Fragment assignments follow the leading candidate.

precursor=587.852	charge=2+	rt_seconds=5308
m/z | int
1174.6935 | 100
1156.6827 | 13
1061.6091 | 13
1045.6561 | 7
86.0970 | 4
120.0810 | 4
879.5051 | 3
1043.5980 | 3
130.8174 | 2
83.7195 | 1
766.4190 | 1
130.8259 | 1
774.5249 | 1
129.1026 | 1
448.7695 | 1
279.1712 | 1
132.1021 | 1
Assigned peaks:
86.0970  immonium L/I
120.0810  immonium F
132.1021  y1
279.1712  y2
448.7695  b7²⁺
766.4190  b6-NH3
774.5249  y6
879.5051  b7-NH3
1043.5980  b8
1045.6561  y8
1174.6935  p
Putative peptide: ERDRLILFL
Confidence: 0.99
Modified residues: none | Chemical formula: C54H91N15O14 | Monoisotopic mass: 1173.6870 Da | Protein's organism: Homo sapiens | Observed mass: 1173.689 Da | Stretches of unproven order: R2-D3, R4-L7

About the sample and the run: The sample was taken from Homo sapiens. Sample details: material: lung tumor tissue; clinical group: non-small cell lung carcinoma; extract: MHC class I immunoprecipitation (W6/32), eluted peptides. No protease was added before measurement. Spectrometer: orbitrap.